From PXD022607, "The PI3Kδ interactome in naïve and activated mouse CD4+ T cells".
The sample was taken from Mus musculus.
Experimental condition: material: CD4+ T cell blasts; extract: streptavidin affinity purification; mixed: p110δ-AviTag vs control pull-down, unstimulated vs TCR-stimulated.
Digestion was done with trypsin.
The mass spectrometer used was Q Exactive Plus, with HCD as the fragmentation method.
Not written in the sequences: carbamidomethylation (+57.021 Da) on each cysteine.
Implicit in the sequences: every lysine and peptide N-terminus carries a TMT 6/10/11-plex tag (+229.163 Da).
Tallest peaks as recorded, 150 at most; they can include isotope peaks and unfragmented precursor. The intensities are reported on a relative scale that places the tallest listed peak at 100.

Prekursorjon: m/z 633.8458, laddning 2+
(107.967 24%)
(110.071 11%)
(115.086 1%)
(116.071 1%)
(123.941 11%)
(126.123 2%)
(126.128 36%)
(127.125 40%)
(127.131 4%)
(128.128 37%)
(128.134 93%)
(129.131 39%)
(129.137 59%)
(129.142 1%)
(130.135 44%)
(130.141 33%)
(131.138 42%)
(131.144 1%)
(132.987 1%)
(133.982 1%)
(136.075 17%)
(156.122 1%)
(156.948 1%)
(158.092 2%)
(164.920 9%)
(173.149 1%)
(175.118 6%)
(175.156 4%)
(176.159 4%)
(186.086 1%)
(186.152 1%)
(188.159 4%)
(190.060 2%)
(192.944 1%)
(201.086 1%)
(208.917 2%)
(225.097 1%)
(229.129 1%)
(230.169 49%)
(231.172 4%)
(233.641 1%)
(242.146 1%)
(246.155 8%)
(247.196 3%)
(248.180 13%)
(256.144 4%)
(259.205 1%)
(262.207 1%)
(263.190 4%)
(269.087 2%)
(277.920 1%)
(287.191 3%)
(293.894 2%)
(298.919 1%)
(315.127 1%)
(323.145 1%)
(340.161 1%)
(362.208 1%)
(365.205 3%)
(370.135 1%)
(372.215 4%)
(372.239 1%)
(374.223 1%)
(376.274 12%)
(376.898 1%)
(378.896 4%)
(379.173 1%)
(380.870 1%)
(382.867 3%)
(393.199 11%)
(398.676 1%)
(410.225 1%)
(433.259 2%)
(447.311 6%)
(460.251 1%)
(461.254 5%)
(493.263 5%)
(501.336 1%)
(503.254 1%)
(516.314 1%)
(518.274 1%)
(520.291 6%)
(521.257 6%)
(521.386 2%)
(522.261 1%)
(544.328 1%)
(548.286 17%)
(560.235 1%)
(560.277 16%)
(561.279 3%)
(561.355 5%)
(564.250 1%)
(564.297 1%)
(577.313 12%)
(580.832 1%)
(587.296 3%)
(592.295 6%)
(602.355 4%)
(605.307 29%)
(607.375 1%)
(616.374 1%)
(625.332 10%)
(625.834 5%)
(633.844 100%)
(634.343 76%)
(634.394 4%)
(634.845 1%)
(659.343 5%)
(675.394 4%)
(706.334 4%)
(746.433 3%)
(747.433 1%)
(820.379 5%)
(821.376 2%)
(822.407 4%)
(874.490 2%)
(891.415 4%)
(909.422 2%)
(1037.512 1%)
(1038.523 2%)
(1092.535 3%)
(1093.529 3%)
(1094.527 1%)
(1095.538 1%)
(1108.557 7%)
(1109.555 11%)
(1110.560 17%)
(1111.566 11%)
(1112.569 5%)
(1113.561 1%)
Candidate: M(+31.99)QANNAK
ID confidence: 90%
PTMs: dioxidation on M1; Intensity explained: 67%; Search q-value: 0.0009; Protein's organism: Mus musculus; Neutral mass: 1265.677 Da; Residues the ladder does not order: none
Annotated peaks: tag reporter = 126.12 | tag reporter = 126.13 | tag reporter = 127.13 | tag reporter = 127.13 | tag reporter = 128.13 | tag reporter = 128.13 | tag reporter = 129.13 | tag reporter = 129.14 | tag reporter = 129.14 | tag reporter = 130.14 | tag reporter = 130.14 | tag reporter = 131.14 | tag reporter = 131.14 | intact tag = 230.17 | intact tag 13C = 231.17 | a1 = 365.21 | y1 = 376.27 | b1 = 393.20 | y2 = 447.31 | a2 = 493.26 | b2 = 521.26 | b2 13C = 522.26 | y3-NH3 = 544.33 | y3 = 561.36 | a3 = 564.30 | b3 = 592.30 | parent-NH3^2 = 625.33 | parent-NH3^2 13C = 625.83 | parent^2 = 633.84 | parent^2 13C = 634.34 | parent^2 13C2 = 634.85 | y4 = 675.39 | b4 = 706.33 | y5 = 746.43 | y5 13C = 747.43 | b5 = 820.38 | b5 13C = 821.38 | y6 = 874.49 | b6 = 891.42